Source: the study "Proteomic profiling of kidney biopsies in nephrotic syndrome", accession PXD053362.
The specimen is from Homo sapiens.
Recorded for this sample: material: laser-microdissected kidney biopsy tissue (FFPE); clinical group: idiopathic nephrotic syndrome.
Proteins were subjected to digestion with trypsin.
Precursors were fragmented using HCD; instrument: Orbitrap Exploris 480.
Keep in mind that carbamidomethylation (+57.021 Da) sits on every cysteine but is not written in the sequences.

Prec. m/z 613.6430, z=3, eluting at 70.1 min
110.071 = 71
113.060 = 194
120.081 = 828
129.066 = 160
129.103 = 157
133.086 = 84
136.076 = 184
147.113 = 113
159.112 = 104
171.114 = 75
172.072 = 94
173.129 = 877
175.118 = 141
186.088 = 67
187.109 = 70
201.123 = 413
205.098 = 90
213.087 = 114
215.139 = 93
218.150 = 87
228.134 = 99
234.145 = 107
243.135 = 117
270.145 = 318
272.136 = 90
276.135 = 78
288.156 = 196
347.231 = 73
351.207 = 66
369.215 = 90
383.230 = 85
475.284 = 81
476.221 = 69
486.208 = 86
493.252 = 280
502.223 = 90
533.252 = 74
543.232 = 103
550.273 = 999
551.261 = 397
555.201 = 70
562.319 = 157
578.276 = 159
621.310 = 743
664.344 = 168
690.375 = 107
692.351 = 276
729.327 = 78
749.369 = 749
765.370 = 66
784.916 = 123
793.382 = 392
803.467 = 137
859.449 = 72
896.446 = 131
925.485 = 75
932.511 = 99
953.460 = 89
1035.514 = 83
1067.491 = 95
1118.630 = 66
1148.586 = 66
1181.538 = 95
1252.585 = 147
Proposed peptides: {"SISISVAGGGGGFGAAGGFGGR": "99%"}
Modified residues: none; Chemical formula: C79H123N25O26; Backbone bonds with an ion: 13 of 21; Protein match: Keratin, type II cytoskeletal 2 epidermal (KRT2, P35908); Location: 71-92; Order not fixed by the main ion series: S1-I2, I4-V6, G18-G21
Peak annotations:
110.071 = 71 [?]
113.060 = 194 [?]
120.081 = 828 [Imm-F]
129.066 = 160 [int. AG]
129.103 = 157 [?]
133.086 = 84 [?]
136.076 = 184 [?]
147.113 = 113 [?]
159.112 = 104 [int. SV-28]
171.114 = 75 [int. VA]
172.072 = 94 [int. GGG]
173.129 = 877 [a2]
175.118 = 141 [y1]
186.088 = 67 [int. AGG]
187.109 = 70 [int. SV]
201.123 = 413 [b2]
205.098 = 90 [int. GF]
213.087 = 114 [?]
215.139 = 93 [?]
218.150 = 87 [?]
228.134 = 99 [int. VAG]
234.145 = 107 [?]
243.135 = 117 [?]
270.145 = 318 [b3-18]
272.136 = 90 [y3-17]
276.135 = 78 [int. FGA]
288.156 = 196 [b3]
347.231 = 73 [?]
351.207 = 66 [?]
369.215 = 90 [?]
383.230 = 85 [b4-18]
475.284 = 81 [?]
476.221 = 69 [y5-17]
486.208 = 86 [?]
493.252 = 280 [y5]
502.223 = 90 [?]
533.252 = 74 [y6-17]
543.232 = 103 [?]
550.273 = 999 [y6]
551.261 = 397 [?]
555.201 = 70 [?]
562.319 = 157 [?]
578.276 = 159 [?]
621.310 = 743 [y7]
664.344 = 168 [?]
690.375 = 107 [?]
692.351 = 276 [y8]
729.327 = 78 [?]
749.369 = 749 [y9]
765.370 = 66 [?]
784.916 = 123 [?]
793.382 = 392 [?]
803.467 = 137 [?]
859.449 = 72 [?]
896.446 = 131 [y10]
925.485 = 75 [b12-18]
932.511 = 99 [?]
953.460 = 89 [y11]
1035.514 = 83 [?]
1067.491 = 95 [y13]
1118.630 = 66 [?]
1148.586 = 66 [?]
1181.538 = 95 [y15]
1252.585 = 147 [y16]